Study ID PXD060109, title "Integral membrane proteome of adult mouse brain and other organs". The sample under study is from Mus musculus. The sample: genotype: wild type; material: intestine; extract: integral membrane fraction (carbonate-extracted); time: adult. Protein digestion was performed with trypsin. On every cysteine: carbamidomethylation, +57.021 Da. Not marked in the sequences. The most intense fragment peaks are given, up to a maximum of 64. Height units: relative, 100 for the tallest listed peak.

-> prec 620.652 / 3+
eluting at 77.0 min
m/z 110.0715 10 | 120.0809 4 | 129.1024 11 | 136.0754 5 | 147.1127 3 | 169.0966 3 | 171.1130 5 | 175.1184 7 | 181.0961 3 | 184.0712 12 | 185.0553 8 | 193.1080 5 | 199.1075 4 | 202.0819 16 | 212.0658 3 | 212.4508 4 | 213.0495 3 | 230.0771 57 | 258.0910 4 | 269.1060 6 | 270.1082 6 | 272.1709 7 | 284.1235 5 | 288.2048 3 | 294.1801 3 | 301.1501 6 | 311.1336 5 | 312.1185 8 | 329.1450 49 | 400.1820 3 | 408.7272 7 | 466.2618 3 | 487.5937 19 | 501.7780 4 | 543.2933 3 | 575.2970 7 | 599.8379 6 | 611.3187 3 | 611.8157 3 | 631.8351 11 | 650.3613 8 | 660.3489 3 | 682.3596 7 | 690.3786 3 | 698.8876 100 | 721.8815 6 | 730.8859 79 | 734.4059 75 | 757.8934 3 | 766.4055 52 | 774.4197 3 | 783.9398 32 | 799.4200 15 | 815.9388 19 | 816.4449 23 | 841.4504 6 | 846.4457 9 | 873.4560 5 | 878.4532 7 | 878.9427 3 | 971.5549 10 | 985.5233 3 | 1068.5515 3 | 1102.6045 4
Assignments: y12-CH4SO++ (698.8876), y12++ (730.8859), y13-CH4SO++ (734.4059), b2 (230.0771), y13++ (766.4055), b3 (329.1450), y14-CH4SO++ (783.9398), y6 (816.4449), y14++ (815.9388), a2 (202.0819), y6-NH3 (799.4200), y10++ (631.8351), b3-NH3 (312.1185), y11-CH4SO++ (650.3613), y9++ (575.2970), y1 (175.1184), y2 (272.1709), y6++ (408.7272), y11++ (682.3596), a3 (301.1501), y10-CH4SO++ (599.8379), y12-H2O++ (721.8815), y15-CH4SO++ (841.4504), y15++ (873.4560), b3-H2O (311.1336), int VA (171.1130), imm Y (136.0754), y8++ (501.7780), int PT (199.1075), b2-H2O (212.0658), y13-NH3++ (757.8934), y9-CH4SO++ (543.2933), b4 (400.1820), int PT-H2O (181.0961), y8-NH3 (985.5233), b2-NH3 (213.0495), int AP (169.0966)
First choice: NDVAPTLM[Oxidation]SVPQYRPR
Probability correct: 99%
Mods: oxidation on M8
Chemical formula: C80H130N24O25S
Calculated monoisotopic mass: 1858.9360 Da
Bonds covered: 11 of 15
Residues the ladder does not order: S9-V10, P11-R14